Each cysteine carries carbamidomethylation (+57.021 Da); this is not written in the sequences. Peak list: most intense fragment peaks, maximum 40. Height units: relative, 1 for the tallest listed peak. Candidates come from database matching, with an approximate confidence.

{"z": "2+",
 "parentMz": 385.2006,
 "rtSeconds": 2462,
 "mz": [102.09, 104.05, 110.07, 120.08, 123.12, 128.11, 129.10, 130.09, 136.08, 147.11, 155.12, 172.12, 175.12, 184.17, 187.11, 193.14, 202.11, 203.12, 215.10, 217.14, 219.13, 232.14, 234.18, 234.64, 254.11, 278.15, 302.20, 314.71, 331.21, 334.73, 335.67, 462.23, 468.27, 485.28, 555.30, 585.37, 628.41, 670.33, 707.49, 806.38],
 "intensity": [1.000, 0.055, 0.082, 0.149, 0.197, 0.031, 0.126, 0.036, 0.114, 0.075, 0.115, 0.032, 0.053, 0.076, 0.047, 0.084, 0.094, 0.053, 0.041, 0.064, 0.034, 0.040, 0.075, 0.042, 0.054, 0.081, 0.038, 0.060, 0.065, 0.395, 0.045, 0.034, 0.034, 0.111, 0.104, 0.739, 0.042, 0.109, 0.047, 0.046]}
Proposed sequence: VDSHVGR
Confidence: confident, 99%
Alternative assignments: none
Modifications: none; Bonds covered: 6 of 6; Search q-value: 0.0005; Neutral mass: 768.387 Da; Residues whose order the peaks leave open: none
Fragment matches:
y6	670.33
y5	555.30
imm H	110.07
y5^2+	278.15
y3	331.21
y1	175.12
a2	187.11
y6^2+	335.67
y4^2+	234.64
b2	215.10
y2	232.14
y4	468.27

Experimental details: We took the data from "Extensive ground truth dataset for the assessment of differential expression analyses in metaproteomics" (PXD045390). Proteins were proteolysed with trypsin. Which instrument and fragmentation? Orbitrap Exploris 480 and HCD.